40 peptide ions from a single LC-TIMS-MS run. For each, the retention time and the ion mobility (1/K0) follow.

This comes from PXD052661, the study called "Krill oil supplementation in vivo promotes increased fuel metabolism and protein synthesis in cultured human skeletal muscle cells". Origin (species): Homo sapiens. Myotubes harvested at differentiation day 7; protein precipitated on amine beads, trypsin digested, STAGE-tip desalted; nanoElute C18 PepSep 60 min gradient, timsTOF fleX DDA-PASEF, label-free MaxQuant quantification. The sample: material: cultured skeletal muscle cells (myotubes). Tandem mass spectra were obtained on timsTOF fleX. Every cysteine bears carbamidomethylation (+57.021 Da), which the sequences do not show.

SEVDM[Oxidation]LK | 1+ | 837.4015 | 10.0 min | 1.200
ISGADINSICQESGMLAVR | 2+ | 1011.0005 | 35.8 min | 1.058
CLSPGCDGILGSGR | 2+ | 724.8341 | 23.2 min | 0.905
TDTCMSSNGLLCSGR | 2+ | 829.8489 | 20.5 min | 0.949
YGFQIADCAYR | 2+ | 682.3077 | 27.2 min | 0.870
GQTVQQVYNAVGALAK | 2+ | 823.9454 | 34.6 min | 0.965
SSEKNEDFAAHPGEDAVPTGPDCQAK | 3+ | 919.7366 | 16.1 min | 0.885
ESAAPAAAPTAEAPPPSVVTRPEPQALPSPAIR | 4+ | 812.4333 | 31.5 min | 0.953
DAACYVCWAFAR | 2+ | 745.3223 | 39.2 min | 0.907
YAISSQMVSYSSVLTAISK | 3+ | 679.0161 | 43.1 min | 0.854
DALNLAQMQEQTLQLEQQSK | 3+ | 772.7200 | 40.9 min | 0.901
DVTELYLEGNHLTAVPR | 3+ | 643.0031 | 34.1 min | 0.873
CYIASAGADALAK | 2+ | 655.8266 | 21.1 min | 0.869
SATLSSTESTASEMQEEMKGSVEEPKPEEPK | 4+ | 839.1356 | 26.7 min | 0.937
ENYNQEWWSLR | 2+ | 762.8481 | 33.4 min | 0.927
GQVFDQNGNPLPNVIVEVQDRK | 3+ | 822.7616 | 37.4 min | 0.871
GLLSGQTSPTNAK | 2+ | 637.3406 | 15.0 min | 0.868
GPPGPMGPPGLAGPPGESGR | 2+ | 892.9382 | 25.8 min | 0.973
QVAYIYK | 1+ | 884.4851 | 14.9 min | 1.253
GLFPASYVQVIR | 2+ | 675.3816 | 40.6 min | 0.891
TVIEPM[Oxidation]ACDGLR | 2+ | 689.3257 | 19.7 min | 0.874
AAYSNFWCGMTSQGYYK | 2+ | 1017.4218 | 35.8 min | 1.050
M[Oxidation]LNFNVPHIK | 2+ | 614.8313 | 26.3 min | 0.865
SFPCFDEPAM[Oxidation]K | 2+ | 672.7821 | 24.8 min | 0.859
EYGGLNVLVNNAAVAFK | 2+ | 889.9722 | 46.1 min | 1.011
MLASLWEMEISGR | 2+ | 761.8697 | 43.7 min | 0.924
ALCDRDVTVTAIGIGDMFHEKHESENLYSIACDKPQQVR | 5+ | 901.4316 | 35.9 min | 0.969
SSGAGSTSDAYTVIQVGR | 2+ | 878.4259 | 24.7 min | 0.976
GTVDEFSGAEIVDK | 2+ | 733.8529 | 26.3 min | 0.881
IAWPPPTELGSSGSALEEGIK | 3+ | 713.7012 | 40.7 min | 0.858
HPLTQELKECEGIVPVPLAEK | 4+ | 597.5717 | 31.4 min | 0.860
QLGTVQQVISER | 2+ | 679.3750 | 24.0 min | 0.878
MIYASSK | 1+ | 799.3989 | 9.0 min | 1.187
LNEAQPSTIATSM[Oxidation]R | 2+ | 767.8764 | 14.7 min | 0.915
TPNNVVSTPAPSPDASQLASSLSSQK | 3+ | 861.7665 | 31.5 min | 0.901
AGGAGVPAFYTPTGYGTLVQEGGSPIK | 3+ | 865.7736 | 41.7 min | 0.964
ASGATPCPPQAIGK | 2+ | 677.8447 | 14.5 min | 0.868
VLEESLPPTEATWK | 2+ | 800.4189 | 29.5 min | 0.951
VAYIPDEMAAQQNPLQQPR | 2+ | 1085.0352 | 32.5 min | 1.086
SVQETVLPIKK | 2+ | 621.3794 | 17.7 min | 0.858